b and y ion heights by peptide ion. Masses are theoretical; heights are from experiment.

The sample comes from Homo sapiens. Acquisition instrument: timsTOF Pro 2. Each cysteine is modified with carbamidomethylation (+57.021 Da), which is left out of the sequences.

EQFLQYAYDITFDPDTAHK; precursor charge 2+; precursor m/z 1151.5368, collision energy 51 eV
1656.754: I = 23 "y14" | 1493.691: I = 21 "y13" | 1372.642: I = 97 "b11" | 1031.479: I = 81 "y9" | 930.432: I = 62 "y8" | 880.420: I = 100 "b7"
783.363: I = 48 "y7" | 668.336: I = 25 "y6" | 646.320: I = 67 "b5" | 405.177: I = 64 "b3"

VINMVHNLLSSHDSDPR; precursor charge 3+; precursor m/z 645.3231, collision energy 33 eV
1240.592: I = 53 "y11" | 1126.549: I = 69 "y10" | 921.497: I = 39 "b8" | 900.381: I = 10 "y8" | 861.405: I = 94 "y15++" | 831.899: I = 100 "b15++"
808.413: I = 98 "b7" | 730.869: I = 68 "b13++" | 694.370: I = 50 "b6" | 689.329: I = 69 "y12++" | 557.312: I = 28 "b5" | 272.172: I = 91 "y2"

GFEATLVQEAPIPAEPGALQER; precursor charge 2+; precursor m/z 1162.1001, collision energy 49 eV
1605.823: I = 26 "y15" | 1553.785: I = 32 "b15" | 1477.765: I = 30 "y14" | 1424.742: I = 43 "b14" | 1348.722: I = 31 "y13" | 1277.685: I = 52 "y12"
1256.652: I = 43 "b12" | 1143.568: I = 21 "b11" | 1067.548: I = 90 "y10" | 1046.515: I = 34 "b10" | 975.478: I = 63 "b9" | 970.495: I = 35 "y9"
899.458: I = 46 "y8" | 846.436: I = 14 "b8" | 770.416: I = 47 "y7" | 718.377: I = 90 "b7" | 673.363: I = 35 "y6" | 619.309: I = 36 "b6"
545.304: I = 59 "y4" | 506.225: I = 59 "b5" | 432.220: I = 100 "y3" | 405.177: I = 27 "b4"

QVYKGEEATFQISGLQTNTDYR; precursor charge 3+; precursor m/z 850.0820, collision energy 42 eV
1395.686: I = 46 "y12" | 1394.695: I = 6 "b12" | 1281.611: I = 45 "b11" | 1267.628: I = 47 "y11" | 1154.544: I = 41 "y10" | 1153.552: I = 33 "b10"
1067.512: I = 43 "y9" | 1015.477: I = 45 "y18++" | 1010.490: I = 29 "y8" | 1006.484: I = 33 "b9" | 905.436: I = 35 "b8" | 897.406: I = 47 "y7"
834.399: I = 53 "b7" | 771.881: I = 45 "y13++" | 769.348: I = 54 "y6" | 705.357: I = 58 "b6" | 697.851: I = 57 "b12++" | 668.300: I = 51 "y5"
641.309: I = 55 "b11++" | 577.775: I = 100 "y10++" | 577.280: I = 54 "b10++" | 576.314: I = 63 "b5" | 554.257: I = 36 "y4" | 534.259: I = 45 "y9++"
453.209: I = 80 "y3" | 391.198: I = 83 "b3" | 338.182: I = 39 "y2"

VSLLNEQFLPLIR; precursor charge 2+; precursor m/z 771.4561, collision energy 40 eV
1355.805: I = 18 "y11" | 1242.720: I = 42 "y10" | 1141.625: I = 16 "b10" | 1129.636: I = 56 "y9" | 1044.572: I = 18 "b9" | 1015.594: I = 40 "y8"
931.488: I = 3 "b8" | 886.551: I = 60 "y7" | 784.420: I = 26 "b7" | 758.492: I = 100 "y6" | 656.361: I = 21 "b6" | 611.424: I = 92 "y5"
527.319: I = 23 "b5" | 498.340: I = 47 "y4" | 413.276: I = 22 "b4" | 300.192: I = 42 "b3" | 288.203: I = 25 "y2"

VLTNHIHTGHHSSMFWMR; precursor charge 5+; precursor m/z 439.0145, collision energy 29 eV
944.412: I = 47 "y7" | 857.380: I = 34 "y6" | 757.332: I = 97 "y12++" | 639.307: I = 34 "y4" | 624.323: I = 68 "b11++" | 565.309: I = 65 "b5"
492.239: I = 100 "y3" | 306.159: I = 77 "y2"

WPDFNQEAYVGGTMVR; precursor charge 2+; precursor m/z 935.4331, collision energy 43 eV
1471.700: I = 45 "y13" | 1324.631: I = 100 "y12" | 1250.548: I = 68 "b10" | 1210.589: I = 53 "y11" | 1151.479: I = 42 "b9" | 1082.530: I = 52 "y10"
953.487: I = 58 "y9" | 917.379: I = 71 "b7" | 882.450: I = 18 "y8" | 788.336: I = 71 "b6" | 719.387: I = 37 "y7" | 660.278: I = 51 "b5"
620.318: I = 97 "y6" | 563.297: I = 54 "y5"

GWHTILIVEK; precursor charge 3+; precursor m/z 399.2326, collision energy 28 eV
821.467: I = 25 "b7" | 708.383: I = 26 "b6" | 601.392: I = 42 "y5" | 595.299: I = 61 "b5" | 569.835: I = 8 "y9++" | 488.308: I = 69 "y4"
482.215: I = 100 "b4" | 476.795: I = 69 "y8++" | 381.167: I = 30 "b3" | 375.224: I = 53 "y3" | 276.155: I = 83 "y2"